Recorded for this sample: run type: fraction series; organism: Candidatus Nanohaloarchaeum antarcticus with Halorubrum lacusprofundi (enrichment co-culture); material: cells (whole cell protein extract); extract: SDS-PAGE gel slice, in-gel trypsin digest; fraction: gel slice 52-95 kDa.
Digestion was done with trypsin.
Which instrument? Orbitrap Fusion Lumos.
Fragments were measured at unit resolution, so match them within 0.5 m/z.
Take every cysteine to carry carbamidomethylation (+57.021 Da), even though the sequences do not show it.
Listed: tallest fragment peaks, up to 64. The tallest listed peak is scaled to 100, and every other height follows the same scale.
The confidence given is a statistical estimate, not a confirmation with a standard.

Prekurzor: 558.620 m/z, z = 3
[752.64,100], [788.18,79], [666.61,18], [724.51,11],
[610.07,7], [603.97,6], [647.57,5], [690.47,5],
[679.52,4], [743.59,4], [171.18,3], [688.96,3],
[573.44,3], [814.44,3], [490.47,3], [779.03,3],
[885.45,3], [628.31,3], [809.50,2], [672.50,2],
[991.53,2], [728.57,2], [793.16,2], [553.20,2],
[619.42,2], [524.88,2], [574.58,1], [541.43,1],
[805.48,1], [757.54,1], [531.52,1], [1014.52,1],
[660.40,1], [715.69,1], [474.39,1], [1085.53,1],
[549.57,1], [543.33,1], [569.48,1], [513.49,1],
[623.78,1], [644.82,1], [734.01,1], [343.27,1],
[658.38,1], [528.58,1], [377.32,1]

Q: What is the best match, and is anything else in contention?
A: VAGDIARGEDAELTTR
Estimated confidence: 0.99
Alternatives: none found

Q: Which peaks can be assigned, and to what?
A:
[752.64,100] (y14++), [788.18,79] (y15++), [666.61,18] (y12++), [724.51,11] (unassigned),
[610.07,7] (y11++), [603.97,6] (unassigned), [647.57,5] (unassigned), [690.47,5] (y6),
[679.52,4] (unassigned), [743.59,4] (y14-H2O++), [171.18,3] (b2), [688.96,3] (unassigned),
[573.44,3] (unassigned), [814.44,3] (unassigned), [490.47,3] (y4), [779.03,3] (y15-H2O++),
[885.45,3] (unassigned), [628.31,3] (unassigned), [809.50,2] (unassigned), [672.50,2] (y6-H2O),
[991.53,2] (y9), [728.57,2] (unassigned), [793.16,2] (unassigned), [553.20,2] (unassigned),
[619.42,2] (unassigned), [524.88,2] (unassigned), [574.58,1] (unassigned), [541.43,1] (unassigned),
[805.48,1] (unassigned), [757.54,1] (unassigned), [531.52,1] (unassigned), [1014.52,1] (unassigned),
[660.40,1] (unassigned), [715.69,1] (unassigned), [474.39,1] (unassigned), [1085.53,1] (unassigned),
[549.57,1] (unassigned), [543.33,1] (unassigned), [569.48,1] (unassigned), [513.49,1] (unassigned),
[623.78,1] (unassigned), [644.82,1] (unassigned), [734.01,1] (unassigned), [343.27,1] (unassigned),
[658.38,1] (unassigned), [528.58,1] (unassigned), [377.32,1] (unassigned)